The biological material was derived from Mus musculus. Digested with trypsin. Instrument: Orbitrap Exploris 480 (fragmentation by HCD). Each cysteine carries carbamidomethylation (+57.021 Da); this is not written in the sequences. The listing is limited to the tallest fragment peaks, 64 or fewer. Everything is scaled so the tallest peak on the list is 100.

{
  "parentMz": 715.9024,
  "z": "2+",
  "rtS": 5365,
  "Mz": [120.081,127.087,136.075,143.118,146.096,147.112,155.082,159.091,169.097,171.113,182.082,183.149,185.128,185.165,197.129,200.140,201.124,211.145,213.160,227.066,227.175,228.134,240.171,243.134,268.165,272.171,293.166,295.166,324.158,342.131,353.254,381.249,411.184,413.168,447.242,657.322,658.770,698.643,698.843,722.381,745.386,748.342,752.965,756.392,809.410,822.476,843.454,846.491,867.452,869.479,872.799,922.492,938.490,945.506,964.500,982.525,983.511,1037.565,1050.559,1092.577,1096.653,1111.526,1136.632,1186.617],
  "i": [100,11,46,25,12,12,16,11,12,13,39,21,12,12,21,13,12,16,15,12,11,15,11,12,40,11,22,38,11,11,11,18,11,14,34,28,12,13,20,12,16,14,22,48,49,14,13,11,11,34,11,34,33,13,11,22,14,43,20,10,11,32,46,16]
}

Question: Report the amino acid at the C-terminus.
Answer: Tyrosine, symbol Y.

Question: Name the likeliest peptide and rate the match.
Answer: GPILPPESFVVLY
Match confidence: almost certain, 99%
Runners-up: none found

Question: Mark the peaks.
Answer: 120.08 = imm(F) | 127.09 = a2 | 136.08 = imm(Y) | 155.08 = b2 | 182.08 = y1 | 240.17 = a3 | 268.17 = b3 | 295.17 = y2 | 324.16 = int(PPE) | 353.25 = a4 | 381.25 = b4 | 411.18 = int(PPES) | 657.32 = int(PPESFV) | 938.49 = b9 | 1037.57 = b10 | 1050.56 = y9 | 1136.63 = b11

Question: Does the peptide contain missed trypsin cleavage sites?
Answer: None.

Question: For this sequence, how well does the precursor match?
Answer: Using the theoretical m/z of 715.9001, one obtains an error of +3.2 ppm.

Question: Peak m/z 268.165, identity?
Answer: Assignment for m/z 268.165: b3, i.e. the first 3 residues (GPI), charge 1+.